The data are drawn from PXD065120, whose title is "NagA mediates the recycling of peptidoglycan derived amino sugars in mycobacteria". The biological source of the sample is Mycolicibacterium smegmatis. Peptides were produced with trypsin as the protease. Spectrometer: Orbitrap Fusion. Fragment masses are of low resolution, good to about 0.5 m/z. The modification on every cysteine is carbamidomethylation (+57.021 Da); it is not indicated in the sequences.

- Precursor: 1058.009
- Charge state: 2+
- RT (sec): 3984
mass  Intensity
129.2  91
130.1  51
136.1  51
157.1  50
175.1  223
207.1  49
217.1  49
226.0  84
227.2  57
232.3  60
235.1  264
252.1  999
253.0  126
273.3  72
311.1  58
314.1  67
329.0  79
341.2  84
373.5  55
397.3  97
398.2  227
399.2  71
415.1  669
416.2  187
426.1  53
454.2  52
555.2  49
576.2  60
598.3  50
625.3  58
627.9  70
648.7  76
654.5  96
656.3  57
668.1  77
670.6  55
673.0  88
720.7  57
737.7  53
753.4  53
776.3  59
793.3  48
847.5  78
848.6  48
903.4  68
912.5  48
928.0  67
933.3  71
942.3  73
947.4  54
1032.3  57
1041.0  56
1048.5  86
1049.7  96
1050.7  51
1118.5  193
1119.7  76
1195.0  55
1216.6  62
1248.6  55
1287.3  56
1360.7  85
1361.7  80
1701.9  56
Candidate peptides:
* NHYPQDLEATVAEASSQVR, 90%
Modifications: none
Molecular formula: C89H139N27O33
Monoisotopic mass: 2114.0029 Da
Explained intensity: 56%
Bond coverage: 8 of 18
Order taken from the database: N1-H2, P4-D6, L7-E8, A9-V11, E13-A14, S15-V18
Explained peaks: Imm-Y = 136.1, y1-H2O = 157.1, y1 = 175.1, b2-NH3 = 235.1, b2 = 252.1, b3-H2O = 397.3, b3-NH3 = 398.2, b3-NH3 isotope = 399.2, b3 = 415.1, b3 isotope = 416.2, y5 = 576.2, y7 = 776.3, y15-H2O^2 = 793.3, y8 = 847.5, y8 isotope = 848.6, parent-NH3^2 = 1049.7, y11 = 1118.5, y11 isotope = 1119.7, y13 = 1360.7, y13 isotope = 1361.7